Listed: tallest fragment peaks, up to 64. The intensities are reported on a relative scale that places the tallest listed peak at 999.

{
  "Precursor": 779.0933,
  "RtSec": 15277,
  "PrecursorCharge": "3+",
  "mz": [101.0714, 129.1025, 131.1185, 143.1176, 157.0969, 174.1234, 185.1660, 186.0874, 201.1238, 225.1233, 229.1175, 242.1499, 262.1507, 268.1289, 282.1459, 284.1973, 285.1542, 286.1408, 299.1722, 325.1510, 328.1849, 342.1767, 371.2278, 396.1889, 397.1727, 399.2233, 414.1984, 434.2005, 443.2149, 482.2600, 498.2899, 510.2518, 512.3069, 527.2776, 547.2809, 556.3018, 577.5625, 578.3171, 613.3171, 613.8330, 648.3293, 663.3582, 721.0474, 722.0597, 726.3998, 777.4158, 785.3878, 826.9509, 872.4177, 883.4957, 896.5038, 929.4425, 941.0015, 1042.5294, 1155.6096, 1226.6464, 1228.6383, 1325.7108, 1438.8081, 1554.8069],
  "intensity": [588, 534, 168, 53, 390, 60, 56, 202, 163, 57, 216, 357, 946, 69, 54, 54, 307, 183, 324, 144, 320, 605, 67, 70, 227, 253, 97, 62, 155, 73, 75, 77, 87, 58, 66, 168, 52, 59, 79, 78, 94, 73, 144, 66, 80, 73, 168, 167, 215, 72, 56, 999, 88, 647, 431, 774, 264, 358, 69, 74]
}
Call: [Carbamyl]-LQGLDIVDLVALLGSHTIGDSR (prob. 85%); or other (prob. 15%)
Molecular formula: C101H171N29O34
Calculated mass: 2334.2543 Da
Precursor error: +1.6 ppm
Matched intensity: 80%
Bond coverage: 19 of 21
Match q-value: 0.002
Fragment matches:
ion	m/z
imm Q	101.0714
a1	129.1025
b1	157.0969
internal-QG	186.0874
internal-LD-CO	201.1238
internal-LD	229.1175
y2	262.1507
b2-NH3	268.1289
internal-LVA	284.1973
b2	285.1542
internal-GLD	286.1408
internal-QGL	299.1722
b3-NH3	325.1510
internal-DIV	328.1849
b3	342.1767
internal-LLGS	371.2278
internal-GLDI	399.2233
internal-QGLD	414.1984
y4	434.2005
internal-DIVD	443.2149
y5	547.2809
y11²⁺	578.3171
y12²⁺	613.8330
y6	648.3293
y13²⁺	663.3582
y15²⁺	777.4158
y7	785.3878
y16²⁺	826.9509
y8	872.4177
y17²⁺	883.4957
y9	929.4425
y18²⁺	941.0015
y10	1042.5294
y11	1155.6096
y12	1226.6464
y13	1325.7108
y14	1438.8081

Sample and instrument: The digestion used trypsin. Instrument = Q Exactive.